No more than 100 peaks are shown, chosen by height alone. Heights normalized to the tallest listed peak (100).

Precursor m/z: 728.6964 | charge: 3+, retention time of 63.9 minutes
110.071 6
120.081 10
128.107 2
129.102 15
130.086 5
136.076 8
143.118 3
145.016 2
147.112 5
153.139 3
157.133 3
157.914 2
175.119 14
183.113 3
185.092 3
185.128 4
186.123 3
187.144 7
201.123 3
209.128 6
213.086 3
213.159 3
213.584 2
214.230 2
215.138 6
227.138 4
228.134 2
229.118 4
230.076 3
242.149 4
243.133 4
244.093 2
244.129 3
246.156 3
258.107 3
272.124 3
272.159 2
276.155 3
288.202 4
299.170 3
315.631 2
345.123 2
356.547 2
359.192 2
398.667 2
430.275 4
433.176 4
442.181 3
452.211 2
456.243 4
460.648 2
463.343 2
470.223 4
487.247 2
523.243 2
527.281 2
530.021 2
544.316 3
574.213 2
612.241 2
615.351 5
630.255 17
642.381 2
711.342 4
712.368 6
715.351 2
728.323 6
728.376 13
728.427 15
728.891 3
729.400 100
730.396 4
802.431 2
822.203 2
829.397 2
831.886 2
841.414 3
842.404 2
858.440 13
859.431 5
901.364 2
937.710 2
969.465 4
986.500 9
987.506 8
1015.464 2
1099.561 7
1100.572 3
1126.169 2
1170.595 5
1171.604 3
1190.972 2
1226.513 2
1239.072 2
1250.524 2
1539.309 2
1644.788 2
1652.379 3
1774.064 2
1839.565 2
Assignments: y1 175.119, y2 246.156, y4 430.275, y5 544.316, y6 615.351, y8 858.440, y9 986.500, b2 227.138, b4 470.223, b5 630.255, b8 901.364, y7-NH3 712.368, y8-NH3 841.414, y9-NH3 969.465, b2-H2O 209.128, b4-H2O 452.211, b5-H2O 612.241, a1 128.107, int. PSS 272.124, int. SLA 272.159, int. NAL 299.170, int. C(cam)PS 345.123, int. SSLA 359.192, int. PSSLA 456.243, y9 isotope 987.506
Top candidate: (ac)-IADQC(cam)PSSLAIQENANALAR (near certain, 99%)
PTMs: acetylation on the N-terminus and carbamidomethylation on C5; Chemical formula: C90H150N28O33S; Calculated mass: 2183.0641 Da; Precursor error: +1.5 ppm; Intensity explained: 26%; Backbone bonds with an ion: 11 of 19; Protein match: Fructose-bisphosphate aldolase B (ALDOB, P05062); Residues: 154-173; Taxon: Homo sapiens; Order not shown by the fragments: I1-A2, D3-Q4, P6-S8, L9-I11, E13-N14, A17-L18

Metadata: The sample was prepared from Homo sapiens. The sample: clinical group: histologically normal; time: adult; material: kidney; extract: SDS-PAGE gel protein fractionation; method: gel fractionation, LTQ Orbitrap Elite; fraction: 24. The peptides come from proteins digested with trypsin. Tandem mass spectra were obtained by HCD.